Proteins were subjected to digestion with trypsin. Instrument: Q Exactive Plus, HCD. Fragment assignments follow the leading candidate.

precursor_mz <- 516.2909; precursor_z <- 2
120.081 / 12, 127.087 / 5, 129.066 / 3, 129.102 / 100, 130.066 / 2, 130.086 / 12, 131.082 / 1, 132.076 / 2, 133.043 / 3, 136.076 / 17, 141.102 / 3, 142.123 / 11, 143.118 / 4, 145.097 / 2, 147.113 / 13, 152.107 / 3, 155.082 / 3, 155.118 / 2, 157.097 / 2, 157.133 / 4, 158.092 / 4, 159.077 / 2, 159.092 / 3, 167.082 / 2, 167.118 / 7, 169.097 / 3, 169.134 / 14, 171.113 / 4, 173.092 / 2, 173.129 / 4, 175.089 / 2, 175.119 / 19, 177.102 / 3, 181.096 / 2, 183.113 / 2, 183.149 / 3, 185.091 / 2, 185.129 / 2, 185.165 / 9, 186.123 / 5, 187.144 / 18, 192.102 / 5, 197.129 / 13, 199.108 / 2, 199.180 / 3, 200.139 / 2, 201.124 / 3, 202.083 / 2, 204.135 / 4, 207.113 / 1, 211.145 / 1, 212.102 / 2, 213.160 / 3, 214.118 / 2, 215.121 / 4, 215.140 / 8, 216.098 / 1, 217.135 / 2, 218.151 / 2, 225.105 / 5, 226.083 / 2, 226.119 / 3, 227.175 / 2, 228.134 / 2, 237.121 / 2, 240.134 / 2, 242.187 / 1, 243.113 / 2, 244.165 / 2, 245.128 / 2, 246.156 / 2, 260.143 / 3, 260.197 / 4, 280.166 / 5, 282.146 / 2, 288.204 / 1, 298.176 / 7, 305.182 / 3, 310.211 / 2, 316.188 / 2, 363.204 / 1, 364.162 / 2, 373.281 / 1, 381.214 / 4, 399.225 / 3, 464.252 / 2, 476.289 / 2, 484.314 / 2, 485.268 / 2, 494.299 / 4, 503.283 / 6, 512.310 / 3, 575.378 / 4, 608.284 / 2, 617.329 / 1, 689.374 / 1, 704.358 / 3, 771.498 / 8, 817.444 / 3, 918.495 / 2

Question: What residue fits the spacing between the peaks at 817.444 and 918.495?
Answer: Gap of 101.051 observed, consistent with residue mass 101.048 for threonine (T).

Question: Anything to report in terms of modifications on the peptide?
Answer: None.

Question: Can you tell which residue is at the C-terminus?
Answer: Lysine, written K.

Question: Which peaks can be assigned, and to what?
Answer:
- y1, 147.113
- y2, 204.135
- y3, 305.182
- y5, 503.283
- y6, 617.329
- y7, 704.358
- y8, 817.444
- y9, 918.495
- b2, 215.140
- y1-H2O, 129.102
- y1-NH3, 130.086
- y2-H2O, 186.123
- y5-H2O, 485.268
- b2-H2O, 197.129
- b3-H2O, 310.211
- a2, 187.144

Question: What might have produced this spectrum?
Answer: ITLSNPTTGK (0.99)

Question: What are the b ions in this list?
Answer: b2.